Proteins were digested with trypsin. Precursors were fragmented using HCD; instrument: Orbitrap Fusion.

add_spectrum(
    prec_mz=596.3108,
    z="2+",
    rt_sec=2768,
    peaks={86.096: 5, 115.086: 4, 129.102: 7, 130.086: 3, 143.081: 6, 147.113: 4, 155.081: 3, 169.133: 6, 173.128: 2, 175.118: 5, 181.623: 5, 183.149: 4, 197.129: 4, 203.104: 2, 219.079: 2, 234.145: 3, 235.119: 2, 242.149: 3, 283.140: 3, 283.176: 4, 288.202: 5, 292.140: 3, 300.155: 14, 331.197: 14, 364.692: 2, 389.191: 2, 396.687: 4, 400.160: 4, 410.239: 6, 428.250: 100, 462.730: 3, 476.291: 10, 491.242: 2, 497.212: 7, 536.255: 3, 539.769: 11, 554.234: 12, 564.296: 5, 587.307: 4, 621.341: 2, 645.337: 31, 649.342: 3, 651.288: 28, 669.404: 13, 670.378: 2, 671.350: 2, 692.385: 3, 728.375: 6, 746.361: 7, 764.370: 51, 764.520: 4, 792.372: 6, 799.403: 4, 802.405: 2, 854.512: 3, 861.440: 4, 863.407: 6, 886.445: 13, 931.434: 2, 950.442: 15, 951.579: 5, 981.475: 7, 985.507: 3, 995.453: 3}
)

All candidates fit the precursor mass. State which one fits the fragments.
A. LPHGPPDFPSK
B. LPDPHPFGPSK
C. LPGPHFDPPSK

Candidate C: LPGPHFDPPSK. Matched b and y fragment ions: 7 for A, 7 for B and 10 for C.

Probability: 0.99
Ions assigned:
* 86.096 = L/I immonium
* 129.102 = y1-H2O
* 130.086 = y1-NH3
* 147.113 = y1
* 155.081 = internal-PG
* 183.149 = a2
* 234.145 = y2
* 235.119 = internal-PH
* 292.140 = internal-GPH
* 331.197 = y3
* 389.191 = internal-PGPH
* 400.160 = internal-HFD
* 410.239 = y4-H2O
* 428.250 = y4
* 462.730 = y8^2
* 491.242 = y9^2
* 497.212 = internal-PHFD
* 539.769 = y10^2
* 587.307 = parent-H2O^2
* 649.342 = b6
* 651.288 = internal-PGPHFD
* 746.361 = b7-H2O
* 764.370 = b7
* 981.475 = y9